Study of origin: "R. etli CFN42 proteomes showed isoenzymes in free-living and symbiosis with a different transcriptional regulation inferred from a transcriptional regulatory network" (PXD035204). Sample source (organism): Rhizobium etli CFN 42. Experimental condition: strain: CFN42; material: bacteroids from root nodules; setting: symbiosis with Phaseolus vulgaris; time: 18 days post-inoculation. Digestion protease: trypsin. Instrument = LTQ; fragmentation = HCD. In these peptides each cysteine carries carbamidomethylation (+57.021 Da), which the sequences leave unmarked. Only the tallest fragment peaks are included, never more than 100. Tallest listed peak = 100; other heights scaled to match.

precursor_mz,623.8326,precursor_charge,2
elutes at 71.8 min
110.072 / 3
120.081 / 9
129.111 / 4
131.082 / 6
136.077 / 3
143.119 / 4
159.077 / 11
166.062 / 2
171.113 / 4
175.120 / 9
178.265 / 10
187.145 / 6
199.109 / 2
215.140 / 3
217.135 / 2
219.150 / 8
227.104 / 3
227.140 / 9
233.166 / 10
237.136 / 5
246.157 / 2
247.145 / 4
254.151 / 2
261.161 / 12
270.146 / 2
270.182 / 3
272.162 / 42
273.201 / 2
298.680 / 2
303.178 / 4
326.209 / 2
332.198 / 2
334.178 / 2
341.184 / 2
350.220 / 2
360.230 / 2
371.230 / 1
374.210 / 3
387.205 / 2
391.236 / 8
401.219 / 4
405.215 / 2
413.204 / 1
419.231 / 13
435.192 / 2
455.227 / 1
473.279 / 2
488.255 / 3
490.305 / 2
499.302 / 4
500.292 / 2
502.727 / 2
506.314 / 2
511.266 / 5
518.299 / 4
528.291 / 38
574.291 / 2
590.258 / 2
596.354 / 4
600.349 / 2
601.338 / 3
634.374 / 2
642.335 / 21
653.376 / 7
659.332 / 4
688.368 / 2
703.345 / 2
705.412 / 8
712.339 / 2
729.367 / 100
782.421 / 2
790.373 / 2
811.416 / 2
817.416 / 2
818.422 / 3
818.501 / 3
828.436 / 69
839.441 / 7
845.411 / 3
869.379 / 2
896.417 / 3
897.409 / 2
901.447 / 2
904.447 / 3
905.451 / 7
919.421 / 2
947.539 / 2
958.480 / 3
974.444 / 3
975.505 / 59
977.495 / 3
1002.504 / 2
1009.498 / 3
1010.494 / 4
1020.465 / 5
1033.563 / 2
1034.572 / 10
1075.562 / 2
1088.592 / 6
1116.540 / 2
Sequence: SALFVSNPQQR
Match probability: 0.99
Lower-ranked matches: none
Mass error: +3.3 ppm; Intensity explained: 68%; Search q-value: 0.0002; Protein match: Peptide methionine sulfoxide reductase MsrA (msrAe, Q2K004); Protein positions: 143-153; Organism: Rhizobium etli; Neutral mass: 1245.651 Da
Ion assignments: F immonium = 120.081 | a2 = 131.082 | b2 = 159.077 | y1 = 175.120 | internal FV-CO = 219.150 | internal LF-CO = 233.166 | internal FV = 247.145 | b3-H2O = 254.151 | internal LF = 261.161 | b3 = 272.162 | y2 = 303.178 | internal ALF = 332.198 | internal FVS = 334.178 | internal LFV = 360.230 | a4 = 391.236 | b4-H2O = 401.219 | b4 = 419.231 | y8++ = 488.255 | a5 = 490.305 | b5-H2O = 500.292 | y4-NH3 = 511.266 | b5 = 518.299 | y4 = 528.291 | y5 = 642.335 | y6-NH3 = 712.339 | y6 = 729.367 | y7-NH3 = 811.416 | y7 = 828.436 | y8-NH3 = 958.480 | y8 = 975.505 | y9 = 1088.592